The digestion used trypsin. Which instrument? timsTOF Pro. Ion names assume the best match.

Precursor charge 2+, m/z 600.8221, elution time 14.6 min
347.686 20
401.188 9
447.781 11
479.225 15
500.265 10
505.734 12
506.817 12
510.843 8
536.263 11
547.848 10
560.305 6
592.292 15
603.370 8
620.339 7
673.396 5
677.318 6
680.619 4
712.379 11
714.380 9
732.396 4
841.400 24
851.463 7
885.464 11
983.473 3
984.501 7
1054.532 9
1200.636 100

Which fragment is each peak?
| m/z | ion |
|---|---|
| 347.686 | b(6)-H2O 2+ |
| 560.305 | y(6) |
| 673.396 | y(7) |
| 712.379 | b(6) |
| 841.400 | b(7) |
| 983.473 | b(9) |
| 1054.532 | b(10) |
| 1200.636 | prec |

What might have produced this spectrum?
RNQELAEAAAK
ID confidence: confident
Other candidates: none close

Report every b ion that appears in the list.
b6, b7, b9 and b10.

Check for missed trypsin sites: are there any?
1 (after R1).